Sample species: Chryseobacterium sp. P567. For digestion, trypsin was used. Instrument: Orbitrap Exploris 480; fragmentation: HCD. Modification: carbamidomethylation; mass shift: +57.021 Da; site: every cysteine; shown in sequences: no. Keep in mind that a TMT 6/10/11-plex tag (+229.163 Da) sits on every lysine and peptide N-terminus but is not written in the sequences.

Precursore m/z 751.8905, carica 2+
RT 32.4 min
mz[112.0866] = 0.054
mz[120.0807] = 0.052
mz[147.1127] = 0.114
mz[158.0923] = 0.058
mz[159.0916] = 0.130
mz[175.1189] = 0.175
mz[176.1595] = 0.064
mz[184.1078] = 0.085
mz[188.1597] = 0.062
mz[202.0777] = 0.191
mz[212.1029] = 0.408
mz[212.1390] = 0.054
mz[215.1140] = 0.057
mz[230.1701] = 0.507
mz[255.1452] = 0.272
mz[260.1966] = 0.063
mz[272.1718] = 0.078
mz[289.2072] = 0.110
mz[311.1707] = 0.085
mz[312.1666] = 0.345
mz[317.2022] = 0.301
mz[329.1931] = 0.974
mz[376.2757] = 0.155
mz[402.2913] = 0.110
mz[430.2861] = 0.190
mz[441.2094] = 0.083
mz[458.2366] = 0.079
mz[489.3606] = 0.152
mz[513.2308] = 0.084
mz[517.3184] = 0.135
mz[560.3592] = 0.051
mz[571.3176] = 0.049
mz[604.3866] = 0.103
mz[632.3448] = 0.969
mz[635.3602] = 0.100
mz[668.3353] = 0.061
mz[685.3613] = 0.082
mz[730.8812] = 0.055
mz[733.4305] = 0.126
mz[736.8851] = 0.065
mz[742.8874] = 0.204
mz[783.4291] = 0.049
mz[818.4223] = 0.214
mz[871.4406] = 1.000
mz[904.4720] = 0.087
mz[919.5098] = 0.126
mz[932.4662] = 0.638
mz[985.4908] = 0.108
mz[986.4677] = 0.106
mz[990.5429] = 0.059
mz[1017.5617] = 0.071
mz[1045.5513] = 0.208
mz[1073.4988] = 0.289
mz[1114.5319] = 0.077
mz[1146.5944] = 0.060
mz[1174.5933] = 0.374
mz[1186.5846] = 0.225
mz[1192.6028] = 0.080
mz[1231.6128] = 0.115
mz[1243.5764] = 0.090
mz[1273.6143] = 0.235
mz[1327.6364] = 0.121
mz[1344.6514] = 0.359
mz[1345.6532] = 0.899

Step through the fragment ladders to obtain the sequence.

The 2+ precursor at m/z 751.8905 corresponds to a neutral mass of 1501.766 Da.

y ions read from the C-terminal end; the starting point is water plus a proton (19.018):
y1 175.1189: +156.1011 = R
y2 272.1718: +97.0529 = P
y3 329.1931: +57.0213 = G
y4 458.2366: +129.0435 = E
y5 571.3176: +113.0810 = L/I
y6 685.3613: +114.0437 = N
y7 871.4406: +186.0793 = W
y8 986.4677: +115.0271 = D
y9 1073.4988: +87.0311 = S
y10 1186.5846: +113.0858 = L/I
From the final y ion to the whole peptide (MH+): 316.19 = S with the terminal +229.16

b ions in order from the N-terminus, measured from a proton (1.007):
b1 317.2022: +316.1949 = S with the terminal +229.16
b2 430.2861: +113.0839 = L/I
b3 517.3184: +87.0323 = S
b4 632.3448: +115.0264 = D
b5 818.4223: +186.0775 = W
b6 932.4662: +114.0439 = N
b7 1045.5513: +113.0851 = L/I
b8 1174.5933: +129.0420 = E
b9 1231.6128: +57.0195 = G
Spacing between the final b ion and MH+ minus water: 253.15 = tentatively P + R, order unknown

The peptide matched here is SLSDWNIEGPR; its mass is calculated as 1501.773 Da. The steps do not tell L from I, so the letters chosen there are not shown by the ladders.

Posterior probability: 0.99
Peak labels: 112.0866 = immonium R-NH3; 158.0923 = y1-NH3; 159.0916 = immonium W; 175.1189 = y1; 230.1701 = tag ion; 255.1452 = y2-NH3; 272.1718 = y2; 289.2072 = a1; 312.1666 = y3-NH3; 317.2022 = b1; 329.1931 = y3; 402.2913 = a2; 430.2861 = b2; 441.2094 = y4-NH3; 458.2366 = y4; 517.3184 = b3; 571.3176 = y5; 632.3448 = b4; 668.3353 = y6-NH3; 685.3613 = y6; 742.8874 = p-H2O²⁺; 818.4223 = b5; 871.4406 = y7; 904.4720 = a6; 932.4662 = b6; 986.4677 = y8; 1017.5617 = a7; 1045.5513 = b7; 1073.4988 = y9; 1146.5944 = a8; 1174.5933 = b8; 1186.5846 = y10; 1231.6128 = b9